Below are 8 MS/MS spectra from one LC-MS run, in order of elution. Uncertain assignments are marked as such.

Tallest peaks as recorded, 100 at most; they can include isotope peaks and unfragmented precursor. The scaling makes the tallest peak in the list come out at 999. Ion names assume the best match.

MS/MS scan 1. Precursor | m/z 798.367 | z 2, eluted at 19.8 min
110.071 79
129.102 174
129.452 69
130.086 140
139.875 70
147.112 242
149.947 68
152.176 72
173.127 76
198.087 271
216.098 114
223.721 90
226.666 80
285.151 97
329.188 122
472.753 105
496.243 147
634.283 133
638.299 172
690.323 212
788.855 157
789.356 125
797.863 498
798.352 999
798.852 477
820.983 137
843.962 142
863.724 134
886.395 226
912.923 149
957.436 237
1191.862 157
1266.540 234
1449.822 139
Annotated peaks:
  147.112 y1+
  496.243 y4+
  886.395 y8+
  957.436 y9+
  1266.540 y12+
  690.323 y13++
  216.098 b3+
  329.188 b4+
  638.299 b7+
  129.102 y1-H2O+
  130.086 y1-NH3+
  198.087 b3-H2O+
  788.855 parent-H2O++
  797.863 parent++
  110.071 imm. H
  789.356 parent-H2O++ M+1
Leading candidate: GSALGDHAASMTYGEK with an M+1 precursor
Confidence in the match: fairly confident, 90%
Other possibilities: none
Theoretical neutral mass: 1593.7093 Da; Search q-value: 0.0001

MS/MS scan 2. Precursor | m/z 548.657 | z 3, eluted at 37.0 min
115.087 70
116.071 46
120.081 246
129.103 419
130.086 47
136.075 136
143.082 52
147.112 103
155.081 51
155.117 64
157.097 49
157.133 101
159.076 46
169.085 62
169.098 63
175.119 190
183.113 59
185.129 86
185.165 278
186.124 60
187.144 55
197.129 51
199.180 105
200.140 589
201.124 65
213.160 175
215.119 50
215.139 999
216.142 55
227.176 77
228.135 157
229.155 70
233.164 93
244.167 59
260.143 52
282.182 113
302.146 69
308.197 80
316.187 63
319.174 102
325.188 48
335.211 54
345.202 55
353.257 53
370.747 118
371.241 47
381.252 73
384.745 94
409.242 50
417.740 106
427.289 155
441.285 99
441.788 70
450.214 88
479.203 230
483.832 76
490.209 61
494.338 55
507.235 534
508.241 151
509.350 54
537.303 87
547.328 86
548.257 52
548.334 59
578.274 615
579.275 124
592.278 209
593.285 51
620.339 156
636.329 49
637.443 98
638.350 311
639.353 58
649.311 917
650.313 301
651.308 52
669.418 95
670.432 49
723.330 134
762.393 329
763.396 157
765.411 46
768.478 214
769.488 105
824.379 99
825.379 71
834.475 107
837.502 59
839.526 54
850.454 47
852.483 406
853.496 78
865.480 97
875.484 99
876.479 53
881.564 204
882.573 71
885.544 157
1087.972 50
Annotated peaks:
  175.119 y1+
  319.174 y3+
  450.214 y4+
  507.235 y5+
  578.274 y6+
  649.311 y7+
  762.393 y8+
  875.484 y9+
  260.143 b2+
  669.418 b6+
  335.211 b6++
  768.478 b7+
  384.745 b7++
  881.564 b8+
  441.285 b8++
  302.146 y3-NH3+
  490.209 y5-NH3+
  282.182 internal PAL
  381.252 internal PALV
  494.338 internal PALVI
  441.788 b8++ M+1
  508.241 y5+ M+1
  579.275 y6+ M+1
  650.313 y7+ M+1
  763.396 y8+ M+1
  769.488 b7+ M+1
  882.573 b8+ M+1
Leading candidate: MKKPALVILAAGMGSR with an M+1 precursor
Confidence in the match: confident, 99%
Other possibilities: none
Theoretical neutral mass: 1641.9422 Da; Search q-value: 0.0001

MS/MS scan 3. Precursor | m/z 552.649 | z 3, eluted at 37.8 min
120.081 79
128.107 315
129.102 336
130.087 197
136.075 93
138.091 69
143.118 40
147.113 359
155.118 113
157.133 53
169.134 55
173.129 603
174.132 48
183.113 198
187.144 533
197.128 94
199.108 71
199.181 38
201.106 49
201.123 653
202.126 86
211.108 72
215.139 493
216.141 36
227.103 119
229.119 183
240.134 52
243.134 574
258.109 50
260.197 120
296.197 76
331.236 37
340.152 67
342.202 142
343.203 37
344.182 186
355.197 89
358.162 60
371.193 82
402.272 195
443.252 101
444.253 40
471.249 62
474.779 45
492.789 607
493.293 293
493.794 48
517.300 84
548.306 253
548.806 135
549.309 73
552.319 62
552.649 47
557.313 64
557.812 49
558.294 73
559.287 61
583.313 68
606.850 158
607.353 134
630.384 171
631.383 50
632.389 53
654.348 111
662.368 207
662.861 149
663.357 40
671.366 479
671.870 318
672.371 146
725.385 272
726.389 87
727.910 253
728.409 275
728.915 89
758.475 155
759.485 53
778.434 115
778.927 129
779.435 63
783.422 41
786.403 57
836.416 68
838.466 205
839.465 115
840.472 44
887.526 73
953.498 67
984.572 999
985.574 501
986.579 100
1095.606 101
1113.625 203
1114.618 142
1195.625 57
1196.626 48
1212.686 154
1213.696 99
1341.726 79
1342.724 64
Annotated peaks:
  147.113 y1+
  260.197 y2+
  331.236 y3+
  402.272 y4+
  517.300 y5+
  630.384 y6+
  758.475 y7+
  887.526 y8+
  984.572 y9+
  492.789 y9++
  1113.625 y10+
  557.313 y10++
  1212.686 y11+
  606.850 y11++
  1341.726 y12+
  727.910 y13++
  778.434 y14++
  201.123 b2+
  443.252 b4+
  671.366 b6+
  662.861 b12++
  129.102 y1-H2O+
  130.087 y1-NH3+
  1095.606 y10-H2O+
  548.306 y10-H2O++
  662.368 y12-H2O++
  183.113 b2-H2O+
  296.197 b3-H2O+
  654.348 b12-NH3++
  173.129 a2+
  552.319 parent+++
  187.144 internal TI-CO
  197.128 internal TI-H2O
  199.108 internal EP-CO
  211.108 internal EV-H2O
  215.139 internal TI
  227.103 internal EP
  229.119 internal EV
  243.134 internal IE
  258.109 internal DAA
  340.152 internal EVE-H2O
  342.202 internal IEV
  344.182 internal TIE
  355.197 internal PEK
  358.162 internal EVE
  371.193 internal LDAA
  471.249 internal IEVE
  583.313 internal PEKLD
  174.132 a2+ M+1
  202.126 b2+ M+1
  216.141 internal TI M+1
  343.203 internal IEV M+1
  444.253 b4+ M+1
  493.293 y9++ M+1
  493.794 y9++ M+2
  548.806 y10-H2O++ M+1
  549.309 y10-H2O++ M+2
  552.649 parent+++ M+1
  557.812 y10++ M+1
  607.353 y11++ M+1
  631.383 y6+ M+1
  663.357 b12++ M+1
  672.371 b6+ M+1
  728.409 y13++ M+1
  728.915 y13++ M+2
  759.485 y7+ M+1
  985.574 y9+ M+1
  986.579 y9+ M+2
  1213.696 y11+ M+1
  1342.724 y12+ M+1
Leading candidate: VTIEVEPEKLDAAIK with an M+1 precursor
Confidence in the match: confident, 99%
Other possibilities: none
Theoretical neutral mass: 1653.9189 Da; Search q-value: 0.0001

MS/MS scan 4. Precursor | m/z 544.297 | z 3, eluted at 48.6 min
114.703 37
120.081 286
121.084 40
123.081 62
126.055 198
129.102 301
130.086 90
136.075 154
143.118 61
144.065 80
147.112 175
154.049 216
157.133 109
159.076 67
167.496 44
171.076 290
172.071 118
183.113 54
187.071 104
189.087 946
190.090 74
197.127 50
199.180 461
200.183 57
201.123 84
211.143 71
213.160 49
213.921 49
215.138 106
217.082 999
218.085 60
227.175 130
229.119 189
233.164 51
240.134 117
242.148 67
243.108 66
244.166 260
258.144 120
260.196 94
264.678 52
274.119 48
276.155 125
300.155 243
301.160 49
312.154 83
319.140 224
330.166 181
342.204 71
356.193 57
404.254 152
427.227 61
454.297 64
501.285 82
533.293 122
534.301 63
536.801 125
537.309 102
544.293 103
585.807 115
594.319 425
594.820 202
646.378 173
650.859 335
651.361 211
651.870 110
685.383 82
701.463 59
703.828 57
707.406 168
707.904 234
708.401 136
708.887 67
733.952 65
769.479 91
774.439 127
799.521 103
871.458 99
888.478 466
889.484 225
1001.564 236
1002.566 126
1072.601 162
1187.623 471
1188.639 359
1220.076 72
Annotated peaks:
  147.112 y1+
  276.155 y2+
  404.254 y3+
  533.293 y4+
  646.378 y5+
  774.439 y6+
  888.478 y7+
  1001.564 y8+
  501.285 y8++
  1072.601 y9+
  536.801 y9++
  1187.623 y10+
  594.319 y10++
  650.859 y11++
  707.406 y12++
  217.082 b2+
  330.166 b3+
  129.102 y1-H2O+
  130.086 y1-NH3+
  258.144 y2-H2O+
  871.458 y7-NH3+
  585.807 y10-NH3++
  312.154 b3-H2O+
  189.087 a2+
  159.076 internal DA-CO
  187.071 internal DA
  199.180 internal LI-CO
  201.123 internal ID-CO
  227.175 internal LI
  229.119 internal ID
  242.148 internal QL
  243.108 internal NQ
  300.155 internal IDA
  342.204 internal LID
  356.193 internal LNQ
  427.227 internal ALNQ
  190.090 a2+ M+1
  200.183 internal LI-CO M+1
  218.085 b2+ M+1
  301.160 internal IDA M+1
  534.301 y4+ M+1
  594.820 y10++ M+1
  651.361 y11++ M+1
  707.904 y12++ M+1
  708.401 y12++ M+2
  889.484 y7+ M+1
  1002.566 y8+ M+1
Leading candidate: SELIDALNQLEKEK with an M+1 precursor
Confidence in the match: confident, 99%
Other possibilities: none
Theoretical neutral mass: 1628.8621 Da; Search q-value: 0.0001

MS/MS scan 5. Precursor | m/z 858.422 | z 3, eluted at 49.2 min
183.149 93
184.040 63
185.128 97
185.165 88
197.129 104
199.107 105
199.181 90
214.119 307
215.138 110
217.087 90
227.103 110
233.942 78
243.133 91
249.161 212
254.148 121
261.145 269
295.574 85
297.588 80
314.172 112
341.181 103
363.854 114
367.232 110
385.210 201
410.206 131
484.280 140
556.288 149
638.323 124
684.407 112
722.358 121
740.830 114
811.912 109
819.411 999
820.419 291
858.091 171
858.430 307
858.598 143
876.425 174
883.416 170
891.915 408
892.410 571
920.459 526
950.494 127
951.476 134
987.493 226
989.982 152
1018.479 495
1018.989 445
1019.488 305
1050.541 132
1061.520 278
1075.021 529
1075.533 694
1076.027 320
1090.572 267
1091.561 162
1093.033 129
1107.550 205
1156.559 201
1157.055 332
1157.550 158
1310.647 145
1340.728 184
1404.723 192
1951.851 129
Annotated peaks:
  261.145 y2+
  185.128 b2+
  314.172 b3+
  385.210 b4+
  484.280 b5+
  950.494 b9+
  811.912 b15++
  891.915 b16++
  989.982 b18++
  1018.479 b19++
  1075.021 b20++
  1156.559 b21++
  243.133 y2-H2O+
  858.091 parent+++
  858.430 parent+++ M+1
  892.410 b16++ M+1
  1018.989 b19++ M+1
  1019.488 b19++ M+2
  1157.055 b21++ M+1
  1157.550 b21++ M+2
Leading candidate: LAEAVIHTDIYGSDHC(cam)PVGLYLE with an M+1 precursor
Confidence in the match: fairly confident, 90%
Other possibilities: none
Theoretical neutral mass: 2571.2315 Da; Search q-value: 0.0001

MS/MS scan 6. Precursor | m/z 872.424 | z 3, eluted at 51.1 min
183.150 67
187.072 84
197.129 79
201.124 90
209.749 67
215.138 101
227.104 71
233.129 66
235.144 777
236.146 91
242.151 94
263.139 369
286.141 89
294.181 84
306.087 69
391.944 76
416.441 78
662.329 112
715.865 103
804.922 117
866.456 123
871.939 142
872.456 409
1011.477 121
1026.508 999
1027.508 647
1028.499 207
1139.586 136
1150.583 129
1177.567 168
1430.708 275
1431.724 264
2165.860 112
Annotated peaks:
  294.181 y2+
  1026.508 y8+
  1139.586 y9+
  715.865 y12++
  263.139 b2+
  235.144 a2+
  187.072 internal EG
  197.129 internal PV
  201.124 internal LS
  286.141 internal VEG
  236.146 a2+ M+1
  1027.508 y8+ M+1
Leading candidate: YVEGLSVM(ox)MGTPGHIPVYNQMFK with an M+1 precursor
Confidence in the match: doubtful, 30%
Other possibilities: YVEGLSVMM(ox)GTPGHIPVYNQMFK with an M+1 precursor (doubtful, 30%); other (tentative, 40%)

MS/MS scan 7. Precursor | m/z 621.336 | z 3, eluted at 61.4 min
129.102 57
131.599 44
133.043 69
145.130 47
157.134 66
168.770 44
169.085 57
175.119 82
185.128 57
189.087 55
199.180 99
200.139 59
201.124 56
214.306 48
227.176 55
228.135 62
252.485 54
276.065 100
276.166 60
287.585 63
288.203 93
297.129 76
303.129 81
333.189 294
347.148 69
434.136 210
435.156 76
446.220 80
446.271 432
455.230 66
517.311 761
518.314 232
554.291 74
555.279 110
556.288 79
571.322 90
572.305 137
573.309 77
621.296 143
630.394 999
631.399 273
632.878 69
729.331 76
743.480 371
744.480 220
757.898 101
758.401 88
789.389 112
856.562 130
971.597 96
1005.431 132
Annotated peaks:
  175.119 y1+
  276.166 y2+
  333.189 y3+
  446.271 y4+
  517.311 y5+
  630.394 y6+
  743.480 y7+
  856.562 y8+
  971.597 y9+
  189.087 b2+
  303.129 b3+
  572.305 b6+
  1005.431 b10+
  455.230 b5-H2O+
  554.291 b6-H2O+
  555.279 b6-NH3+
  157.134 internal IA-CO
  185.128 internal IA
  199.180 internal LL-CO
  200.139 internal NL-CO
  227.176 internal LL
  228.135 internal NL
  276.065 internal C(cam)D
  434.136 internal SAC(cam)D
  133.043 imm. C(cam)
  518.314 y5+ M+1
  573.309 b6+ M+1
  631.399 y6+ M+1
  744.480 y7+ M+1
Leading candidate: TSNLGVSAC(cam)DLLIAIGTR with an M+1 precursor
Confidence in the match: confident, 99%
Other possibilities: none
Theoretical neutral mass: 1859.9775 Da; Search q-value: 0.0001

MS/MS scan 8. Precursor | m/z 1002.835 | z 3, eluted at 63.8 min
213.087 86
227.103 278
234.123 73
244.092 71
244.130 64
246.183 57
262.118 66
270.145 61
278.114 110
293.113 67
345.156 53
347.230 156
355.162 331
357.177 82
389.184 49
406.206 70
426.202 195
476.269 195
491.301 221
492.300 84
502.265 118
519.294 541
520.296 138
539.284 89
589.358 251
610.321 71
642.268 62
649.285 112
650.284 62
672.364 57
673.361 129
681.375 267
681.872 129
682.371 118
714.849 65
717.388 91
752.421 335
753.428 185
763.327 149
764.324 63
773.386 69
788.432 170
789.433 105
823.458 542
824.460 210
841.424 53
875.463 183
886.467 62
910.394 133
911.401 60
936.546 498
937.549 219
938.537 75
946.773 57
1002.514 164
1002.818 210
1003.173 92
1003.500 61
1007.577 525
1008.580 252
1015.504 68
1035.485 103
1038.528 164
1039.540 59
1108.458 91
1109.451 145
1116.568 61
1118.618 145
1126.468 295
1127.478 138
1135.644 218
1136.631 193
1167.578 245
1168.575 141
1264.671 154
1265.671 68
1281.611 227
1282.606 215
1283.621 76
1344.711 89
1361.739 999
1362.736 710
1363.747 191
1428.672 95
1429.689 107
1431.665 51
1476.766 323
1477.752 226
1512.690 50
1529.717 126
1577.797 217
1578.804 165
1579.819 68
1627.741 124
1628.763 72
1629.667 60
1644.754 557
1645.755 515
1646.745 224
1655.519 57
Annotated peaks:
  246.183 y2+
  347.230 y3+
  476.269 y4+
  589.358 y5+
  752.421 y6+
  823.458 y7+
  936.546 y8+
  1007.577 y9+
  1135.644 y10+
  1264.671 y11+
  1361.739 y12+
  681.375 y12++
  1476.766 y13+
  1577.797 y14+
  406.206 b3+
  519.294 b4+
  717.388 b6+
  788.432 b7+
  875.463 b8+
  1038.528 b9+
  1167.578 b10+
  1281.611 b11+
  1428.672 b12+
  714.849 b12++
  1529.717 b13+
  1644.754 b14+
  1035.485 b18++
  1118.618 y10-NH3+
  1344.711 y12-NH3+
  672.364 y12-H2O++
  389.184 b3-NH3+
  502.265 b4-NH3+
  1512.690 b13-NH3+
  1627.741 b14-NH3+
  491.301 a4+
  213.087 internal DP
  227.103 internal PE
  234.123 internal NF-CO
  244.092 internal EN
  262.118 internal NF
  270.145 internal PTA
  278.114 internal YN
  293.113 internal YE
  355.162 internal PEQ
  357.177 internal PTAS
  426.202 internal PEQA
  539.284 internal PEQAL
  610.321 internal PEQALA
  649.285 internal PTASYE
  492.300 a4+ M+1
  520.296 b4+ M+1
  650.284 internal PTASYE M+1
  681.872 y12++ M+1
  682.371 y12++ M+2
  753.428 y6+ M+1
  789.433 b7+ M+1
  824.460 y7+ M+1
  937.549 y8+ M+1
  1008.580 y9+ M+1
  1039.540 b9+ M+1
  1168.575 b10+ M+1
  1265.671 y11+ M+1
  1282.606 b11+ M+1
  1283.621 b11+ M+2
  1362.736 y12+ M+1
  1363.747 y12+ M+2
  1578.804 y14+ M+1
  1579.819 y14+ M+2
  1645.755 b14+ M+1
  1646.745 b14+ M+2
Leading candidate: KYNIPTASYENFTDPEQALAYLETVK with an M+1 precursor
Confidence in the match: confident, 99%
Other possibilities: none
Theoretical neutral mass: 3004.4706 Da; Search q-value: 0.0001

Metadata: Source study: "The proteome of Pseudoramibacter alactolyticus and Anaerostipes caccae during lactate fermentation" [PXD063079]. The study covers Anaerostipes caccae and Pseudoramibacter alactolyticus. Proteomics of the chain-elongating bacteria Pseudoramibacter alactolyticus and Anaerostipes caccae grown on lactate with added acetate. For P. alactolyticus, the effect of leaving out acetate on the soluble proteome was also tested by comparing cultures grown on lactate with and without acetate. The sample: material: cells; time: mid-exponential phase. The sample was digested using trypsin. Instrument: Q Exactive (fragmentation by HCD).